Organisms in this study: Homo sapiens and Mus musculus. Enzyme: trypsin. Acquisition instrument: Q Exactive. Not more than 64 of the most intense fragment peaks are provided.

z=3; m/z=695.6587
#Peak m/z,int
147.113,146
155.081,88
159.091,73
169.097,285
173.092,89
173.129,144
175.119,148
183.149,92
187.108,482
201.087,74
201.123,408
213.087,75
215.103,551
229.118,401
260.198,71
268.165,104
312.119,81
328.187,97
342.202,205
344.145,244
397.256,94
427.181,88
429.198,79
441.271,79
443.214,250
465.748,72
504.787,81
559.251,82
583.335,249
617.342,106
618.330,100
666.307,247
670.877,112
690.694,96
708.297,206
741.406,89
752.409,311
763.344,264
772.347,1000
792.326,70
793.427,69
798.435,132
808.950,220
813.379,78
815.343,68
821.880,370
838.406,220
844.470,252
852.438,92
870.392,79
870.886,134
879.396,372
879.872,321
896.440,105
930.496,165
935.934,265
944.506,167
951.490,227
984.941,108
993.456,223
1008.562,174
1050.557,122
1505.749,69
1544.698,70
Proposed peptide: VDIDVPDVDVQGPDWHLK with a calcium ion in place of two protons (+37.947 Da); the site is not settled
Certainty: probable
Neutral mass: 2083.954 Da
Ions assigned:
147.113  y1
155.081  internal GP
159.091  Imm-W
187.108  a2
201.123  internal DI-CO
213.087  internal PD
215.103  b2
229.118  internal DI
260.198  y2
328.187  b3
344.145  internal DID
397.256  y3
427.181  internal DVPD
443.214  b4
583.335  y4
666.307  y11²⁺
763.344  y13-H2O²⁺
772.347  y13²⁺
821.880  y14²⁺
852.438  y7
870.392  y15-H2O²⁺
870.886  y15-NH3²⁺
879.396  y15²⁺
935.934  y16²⁺
984.941  y17-NH3²⁺
993.456  y17²⁺